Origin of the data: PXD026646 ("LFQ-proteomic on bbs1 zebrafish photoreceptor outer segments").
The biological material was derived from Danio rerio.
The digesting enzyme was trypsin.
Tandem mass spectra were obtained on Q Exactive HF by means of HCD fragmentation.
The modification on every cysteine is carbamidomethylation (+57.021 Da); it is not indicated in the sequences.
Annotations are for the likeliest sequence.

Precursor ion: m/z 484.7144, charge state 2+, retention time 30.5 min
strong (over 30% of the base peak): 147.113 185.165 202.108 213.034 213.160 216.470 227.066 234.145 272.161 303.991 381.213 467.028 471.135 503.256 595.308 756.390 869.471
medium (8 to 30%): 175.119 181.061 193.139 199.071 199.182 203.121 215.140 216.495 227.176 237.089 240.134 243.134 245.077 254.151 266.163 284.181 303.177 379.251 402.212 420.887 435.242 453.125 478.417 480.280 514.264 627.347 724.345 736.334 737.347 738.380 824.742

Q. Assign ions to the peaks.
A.
y1: 147.113
y2: 234.145
y3: 381.213
y4: 480.280
y5: 595.308
y6: 724.345
b2: 245.077
b2-H2O: 227.066
b4-H2O: 471.135

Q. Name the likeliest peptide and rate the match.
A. EDEDVFSK
Confidence: 99%

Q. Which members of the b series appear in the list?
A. b2.

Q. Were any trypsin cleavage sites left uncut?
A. It has none.